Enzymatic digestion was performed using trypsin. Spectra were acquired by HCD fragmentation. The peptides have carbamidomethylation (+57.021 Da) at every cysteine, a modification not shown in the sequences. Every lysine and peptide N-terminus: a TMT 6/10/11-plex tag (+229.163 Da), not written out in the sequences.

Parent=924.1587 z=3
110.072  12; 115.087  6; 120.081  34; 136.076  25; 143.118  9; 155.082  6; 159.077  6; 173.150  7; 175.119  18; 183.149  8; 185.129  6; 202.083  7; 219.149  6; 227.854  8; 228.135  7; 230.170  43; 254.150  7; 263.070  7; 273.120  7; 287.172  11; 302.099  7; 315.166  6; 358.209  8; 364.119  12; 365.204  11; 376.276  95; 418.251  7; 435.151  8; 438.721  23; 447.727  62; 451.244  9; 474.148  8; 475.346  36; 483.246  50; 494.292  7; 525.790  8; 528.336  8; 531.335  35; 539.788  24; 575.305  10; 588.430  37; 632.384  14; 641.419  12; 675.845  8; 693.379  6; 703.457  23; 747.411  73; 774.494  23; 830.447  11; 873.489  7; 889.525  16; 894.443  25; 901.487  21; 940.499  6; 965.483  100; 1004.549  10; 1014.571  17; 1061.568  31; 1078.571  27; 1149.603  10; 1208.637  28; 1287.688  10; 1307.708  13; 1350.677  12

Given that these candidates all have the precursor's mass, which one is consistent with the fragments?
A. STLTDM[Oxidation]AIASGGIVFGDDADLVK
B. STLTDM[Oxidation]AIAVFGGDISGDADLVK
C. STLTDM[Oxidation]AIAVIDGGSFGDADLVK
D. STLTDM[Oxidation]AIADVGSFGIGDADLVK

Result: A, STLTDM[Oxidation]AIASGGIVFGDDADLVK.

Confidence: 0.99
Peaks accounted for:
120.081,imm. F
159.077,int. AS
185.129,int. AI
202.083,int. SGG
228.135,int. GGI
230.170,whole tag
263.070,int. DM[Oxidation]
273.120,int. ASGG
302.099,int. DDA
315.166,int. SGGI
364.119,int. TDM[Oxidation]
376.276,y1+
418.251,b2+
435.151,int. FGDD
475.346,y2+
531.335,b3+
588.430,y3+
632.384,b4+
703.457,y4+
747.411,b5+
774.494,y5+
830.447,b6-CH4SO+
889.525,y6+
894.443,b6+
901.487,b7-CH4SO+
965.483,b7+
1004.549,y7+
1014.571,b8-CH4SO+
1061.568,y8+
1078.571,b8+
1149.603,b9+
1208.637,y9+
1307.708,y10+
1350.677,b12+